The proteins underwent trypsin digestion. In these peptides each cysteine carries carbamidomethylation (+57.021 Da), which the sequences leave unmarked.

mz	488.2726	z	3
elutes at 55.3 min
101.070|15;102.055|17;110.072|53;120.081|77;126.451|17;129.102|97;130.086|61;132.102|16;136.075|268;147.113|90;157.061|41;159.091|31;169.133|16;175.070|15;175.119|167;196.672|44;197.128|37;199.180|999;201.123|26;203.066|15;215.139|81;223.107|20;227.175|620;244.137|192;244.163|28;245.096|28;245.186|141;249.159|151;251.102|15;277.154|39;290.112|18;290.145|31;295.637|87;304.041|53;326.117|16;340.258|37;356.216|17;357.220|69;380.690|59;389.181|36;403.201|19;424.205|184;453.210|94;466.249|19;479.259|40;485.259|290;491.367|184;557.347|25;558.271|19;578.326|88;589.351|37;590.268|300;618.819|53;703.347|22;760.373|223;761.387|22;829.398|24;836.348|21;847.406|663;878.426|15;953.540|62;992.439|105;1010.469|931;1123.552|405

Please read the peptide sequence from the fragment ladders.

The neutral mass calculated from the precursor m/z 488.2726 and charge 3+ is 1461.796 Da.

y series, reading in from the C-terminus, initial value water plus a proton (19.018):
y1 175.119: +156.101 = R
y2 290.145: +115.026 = D
y3 453.210: +163.065 = Y
y4 590.268: +137.058 = H
y5 703.347: +113.079 = L/I
y6 760.373: +57.026 = G
y7 847.406: +87.033 = S
y8 1010.469: +163.063 = Y
y9 1123.552: +113.083 = L/I
Remaining mass between the last y ion and MH+: 339.25 = a gap of unknown composition

b ladder, read from the N-terminal end, beginning with a proton (1.007):
b2 227.175: +226.168 = a mass that would fit L/I + L/I
b3 340.258: +113.083 = L/I

These singly charged ions give only part of the sequence: [gap 226.168]LLYSGLHYDR. Mass does not tell L from I, so L stands for either.

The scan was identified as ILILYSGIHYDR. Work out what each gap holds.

Gap 226.168 -> IL (226.168)
Total: 1461.798 Da calculated, 1461.796 Da from the precursor.

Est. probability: 0.99
Peak annotations:
199.180	a2+
1010.469	y8+
847.406	y7+
227.175	b2+
1123.552	y9+
590.268	y4+
136.075	imm. Y
760.373	y6+
424.205	y7++
175.119	y1+
249.159	int. LY-CO
453.210	y3+
578.326	b10-H2O++
295.637	y4++
380.690	y6++
618.819	y10++
110.072	imm. H
277.154	int. LY
340.258	b3+
290.145	y2+
829.398	y7-H2O+
703.347	y5+
223.107	int. YS-CO
251.102	int. YS